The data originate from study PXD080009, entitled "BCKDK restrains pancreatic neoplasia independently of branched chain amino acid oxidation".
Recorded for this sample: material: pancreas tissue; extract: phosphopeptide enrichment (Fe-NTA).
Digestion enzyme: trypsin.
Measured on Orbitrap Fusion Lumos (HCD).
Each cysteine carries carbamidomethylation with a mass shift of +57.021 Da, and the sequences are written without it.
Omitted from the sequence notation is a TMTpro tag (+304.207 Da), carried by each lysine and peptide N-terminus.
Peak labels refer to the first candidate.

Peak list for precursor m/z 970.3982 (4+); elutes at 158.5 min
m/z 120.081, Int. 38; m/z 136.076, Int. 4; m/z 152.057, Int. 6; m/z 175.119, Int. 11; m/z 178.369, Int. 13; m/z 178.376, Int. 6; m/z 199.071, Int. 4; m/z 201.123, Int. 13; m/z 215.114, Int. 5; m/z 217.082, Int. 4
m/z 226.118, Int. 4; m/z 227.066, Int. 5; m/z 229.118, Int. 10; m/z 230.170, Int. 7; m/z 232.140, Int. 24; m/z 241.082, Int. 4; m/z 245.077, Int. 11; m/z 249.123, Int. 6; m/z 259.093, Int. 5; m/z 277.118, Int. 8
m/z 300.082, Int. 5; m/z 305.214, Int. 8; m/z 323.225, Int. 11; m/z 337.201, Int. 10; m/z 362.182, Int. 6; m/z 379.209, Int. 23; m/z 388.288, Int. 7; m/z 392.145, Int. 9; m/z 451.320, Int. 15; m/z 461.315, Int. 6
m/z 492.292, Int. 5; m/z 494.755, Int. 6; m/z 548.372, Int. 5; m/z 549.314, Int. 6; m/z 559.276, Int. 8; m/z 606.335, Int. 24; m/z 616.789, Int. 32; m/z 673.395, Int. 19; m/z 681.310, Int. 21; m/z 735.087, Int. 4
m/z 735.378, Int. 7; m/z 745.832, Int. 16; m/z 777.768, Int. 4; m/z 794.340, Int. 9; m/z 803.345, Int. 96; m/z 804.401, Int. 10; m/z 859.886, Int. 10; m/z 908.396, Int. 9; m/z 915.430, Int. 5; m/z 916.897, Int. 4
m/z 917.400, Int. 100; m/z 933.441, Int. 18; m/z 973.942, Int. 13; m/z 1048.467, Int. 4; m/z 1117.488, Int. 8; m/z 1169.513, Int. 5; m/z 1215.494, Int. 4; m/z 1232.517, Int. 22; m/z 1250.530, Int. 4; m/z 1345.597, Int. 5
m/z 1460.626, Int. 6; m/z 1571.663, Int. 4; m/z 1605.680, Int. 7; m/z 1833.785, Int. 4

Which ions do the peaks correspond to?
* 175.12 = y1
* 232.14 = y2
* 379.21 = y3
* 492.29 = y4
* 549.31 = y5
* 606.34 = y6
* 735.38 = y7
* 461.32 = b1
* 673.40 = b3
* 337.20 = b3 2+
* 494.76 = b6 2+
* 559.28 = b7 2+
* 616.79 = b8 2+
* 681.31 = b9 2+
* 745.83 = b10 2+
* 1605.68 = b11
* 803.35 = b11 2+
* 859.89 = b12 2+
* 1833.79 = b13
* 917.40 = b13 2+
* 973.94 = b14 2+
* 1169.51 = b17 2+
* 215.11 = y2-NH3
* 362.18 = y3-NH3
* 804.40 = y8-H3PO4
* 933.44 = y9-H3PO4
* 1048.47 = y10-H3PO4
* 794.34 = b11-H2O 2+
* 908.40 = b13-H2O 2+
* 201.12 = int. DI-CO
* 217.08 = int. ED-CO
* 227.07 = int. ED-H2O
* 229.12 = int. DI
* 241.08 = int. EE-H2O
* 245.08 = int. ED
* 249.12 = int. FE-CO
* 259.09 = int. EE
* 277.12 = int. FE
* 392.15 = int. FED
* 120.08 = immonium F
* 305.21 = cleaved tag

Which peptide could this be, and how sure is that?
RPDGEEEDEEDIDLFEDIDS(ph)DES(ph)EGGLFGR (prob. 99%)

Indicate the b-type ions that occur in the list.
b1, b3, b6, b7, b8, b9, b10, b11, b12, b13, b14 and b17.

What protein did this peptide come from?
U3 small nucleolar ribonucleoprotein protein MPP10 (Mphosph10, Q810V0), residues 225 to 254.

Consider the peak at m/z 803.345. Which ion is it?
At m/z 803.345 the ion is b11 2+, which denotes the first 11 residues (RPDGEEEDEED), charge 2+.

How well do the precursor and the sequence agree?
The calculated m/z equals 970.3967; accordingly, the error equals +1.5 ppm.